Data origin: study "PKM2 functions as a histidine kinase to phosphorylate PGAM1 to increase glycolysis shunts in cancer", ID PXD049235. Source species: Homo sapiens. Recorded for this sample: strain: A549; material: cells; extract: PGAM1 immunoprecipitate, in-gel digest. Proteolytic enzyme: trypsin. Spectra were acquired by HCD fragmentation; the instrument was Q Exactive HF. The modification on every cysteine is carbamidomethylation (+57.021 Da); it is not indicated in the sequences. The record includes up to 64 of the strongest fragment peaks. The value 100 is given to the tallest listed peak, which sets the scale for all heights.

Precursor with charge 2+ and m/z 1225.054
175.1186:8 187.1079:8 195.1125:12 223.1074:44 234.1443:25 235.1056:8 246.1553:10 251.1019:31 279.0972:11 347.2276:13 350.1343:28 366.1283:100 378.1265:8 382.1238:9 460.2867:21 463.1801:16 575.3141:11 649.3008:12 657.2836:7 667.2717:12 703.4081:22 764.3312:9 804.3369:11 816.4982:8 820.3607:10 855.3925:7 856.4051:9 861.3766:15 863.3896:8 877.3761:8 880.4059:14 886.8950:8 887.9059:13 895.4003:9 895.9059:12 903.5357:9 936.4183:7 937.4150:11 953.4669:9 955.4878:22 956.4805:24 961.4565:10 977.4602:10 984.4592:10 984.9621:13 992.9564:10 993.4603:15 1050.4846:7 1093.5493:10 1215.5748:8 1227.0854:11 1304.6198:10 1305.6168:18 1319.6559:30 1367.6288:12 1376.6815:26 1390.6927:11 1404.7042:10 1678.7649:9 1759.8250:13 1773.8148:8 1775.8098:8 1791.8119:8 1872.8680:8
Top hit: SYDVP[+15.9949]PPPM[+15.9949]EPDHPFYSNISK (0.20); alternatively SYDVPP[+15.9949]PPM[+15.9949]EPDHPFYSNISK (0.05)
Measured neutral mass: 2448.093 Da
Peak annotations, taking the likeliest candidate:
175.1186 8 unassigned
187.1079 8 unassigned
195.1125 12 unassigned
223.1074 44 a2
234.1443 25 y2
235.1056 8 unassigned
246.1553 10 unassigned
251.1019 31 b2
279.0972 11 unassigned
347.2276 13 y3
350.1343 28 unassigned
366.1283 100 b3
378.1265 8 unassigned
382.1238 9 unassigned
460.2867 21 unassigned
463.1801 16 unassigned
575.3141 11 unassigned
649.3008 12 unassigned
657.2836 7 b6-18
667.2717 12 unassigned
703.4081 22 unassigned
764.3312 9 unassigned
804.3369 11 unassigned
816.4982 8 unassigned
820.3607 10 unassigned
855.3925 7 unassigned
856.4051 9 unassigned
861.3766 15 unassigned
863.3896 8 unassigned
877.3761 8 unassigned
880.4059 14 unassigned
886.8950 8 unassigned
887.9059 13 y15(2+)
895.4003 9 unassigned
895.9059 12 unassigned
903.5357 9 unassigned
936.4183 7 unassigned
937.4150 11 unassigned
953.4669 9 unassigned
955.4878 22 y8
956.4805 24 unassigned
961.4565 10 unassigned
977.4602 10 unassigned
984.4592 10 unassigned
984.9621 13 unassigned
992.9564 10 y17(2+)
993.4603 15 y17(2+) iso1
1050.4846 7 unassigned
1093.5493 10 unassigned
1215.5748 8 unassigned
1227.0854 11 unassigned
1304.6198 10 y11
1305.6168 18 unassigned
1319.6559 30 unassigned
1367.6288 12 unassigned
1376.6815 26 unassigned
1390.6927 11 unassigned
1404.7042 10 unassigned
1678.7649 9 unassigned
1759.8250 13 unassigned
1773.8148 8 unassigned
1775.8098 8 unassigned
1791.8119 8 unassigned
1872.8680 8 unassigned